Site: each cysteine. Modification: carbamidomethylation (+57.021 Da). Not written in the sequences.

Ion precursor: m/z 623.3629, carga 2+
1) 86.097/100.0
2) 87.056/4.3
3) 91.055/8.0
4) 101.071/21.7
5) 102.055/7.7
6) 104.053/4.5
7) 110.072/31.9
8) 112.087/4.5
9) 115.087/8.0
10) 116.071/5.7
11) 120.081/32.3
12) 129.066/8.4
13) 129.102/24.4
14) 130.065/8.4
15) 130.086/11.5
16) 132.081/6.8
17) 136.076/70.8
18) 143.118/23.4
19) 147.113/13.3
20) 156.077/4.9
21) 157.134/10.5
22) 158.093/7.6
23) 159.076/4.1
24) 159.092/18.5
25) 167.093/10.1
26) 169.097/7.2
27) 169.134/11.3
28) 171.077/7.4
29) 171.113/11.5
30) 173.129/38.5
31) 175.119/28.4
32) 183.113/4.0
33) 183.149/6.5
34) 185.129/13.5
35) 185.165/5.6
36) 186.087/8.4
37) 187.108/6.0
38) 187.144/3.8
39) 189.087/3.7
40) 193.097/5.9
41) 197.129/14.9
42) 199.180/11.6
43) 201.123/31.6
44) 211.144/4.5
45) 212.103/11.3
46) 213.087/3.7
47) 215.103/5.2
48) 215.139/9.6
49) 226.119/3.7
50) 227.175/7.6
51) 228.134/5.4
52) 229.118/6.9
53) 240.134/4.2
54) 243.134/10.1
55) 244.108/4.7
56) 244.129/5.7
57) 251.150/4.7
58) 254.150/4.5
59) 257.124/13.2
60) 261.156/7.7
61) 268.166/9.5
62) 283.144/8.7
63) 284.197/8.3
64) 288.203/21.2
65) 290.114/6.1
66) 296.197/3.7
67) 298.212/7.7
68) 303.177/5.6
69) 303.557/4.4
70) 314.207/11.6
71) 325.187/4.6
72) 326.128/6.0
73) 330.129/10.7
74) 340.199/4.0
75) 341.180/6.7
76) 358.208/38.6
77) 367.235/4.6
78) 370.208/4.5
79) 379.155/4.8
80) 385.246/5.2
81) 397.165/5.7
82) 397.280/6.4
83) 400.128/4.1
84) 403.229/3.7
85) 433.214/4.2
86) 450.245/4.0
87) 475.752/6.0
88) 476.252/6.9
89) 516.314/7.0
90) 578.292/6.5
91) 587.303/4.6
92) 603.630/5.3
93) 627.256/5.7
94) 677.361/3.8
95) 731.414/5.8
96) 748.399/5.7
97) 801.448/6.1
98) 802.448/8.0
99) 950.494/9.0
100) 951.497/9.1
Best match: SIIAIAVGYPNK
Certainty: 99%
Molecular formula: C58H96N14O16; Calculated mass: 1244.7129 Da; Error: -1.3 ppm; Cleavages seen: 9 of 11; Residues whose order the peaks leave open: S1-I2, G8-Y9
Annotation:
y1+: 147.11
y2+: 261.16
y3+: 358.21
y5+: 578.29
y6+: 677.36
y7+: 748.40
b2+: 201.12
b3+: 314.21
b4+: 385.25
y1-H2O+: 129.10
y1-NH3+: 130.09
y2-NH3+: 244.13
y3-H2O+: 340.20
y3-NH3+: 341.18
b2-H2O+: 183.11
b3-H2O+: 296.20
b4-H2O+: 367.24
a2+: 173.13
int(AVG): 228.13
int(IAV): 284.20
int(IIA): 298.21
Imm-L/I: 86.10
Imm-N: 87.06
Imm-Y: 136.08
Another precursor seems to contribute: VDDIAVDLVER, charge 2, m/z 622.33; its peaks: y1+ 175.12, b2+ 215.10, b3+ 330.13, y3+ 403.23, y4+ 516.31, y7+ 801.45

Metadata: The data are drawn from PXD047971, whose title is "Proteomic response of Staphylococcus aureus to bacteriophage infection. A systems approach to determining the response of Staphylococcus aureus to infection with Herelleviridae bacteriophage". Source organism: Staphylococcus aureus. Cells were lysed with lysostaphin and deoxycholate, reduced with TCEP, alkylated with chloroacetamide, precipitated with chloroform-methanol, digested with trypsin and desalted on C18. Analysis was by nanoLC reversed-phase C18 on a Q Exactive HF-X with nano-ESI. Conditions of this sample: strain: SA191REV (sequence type 239); material: cells; medium: LB. Peptides were produced with trypsin as the protease.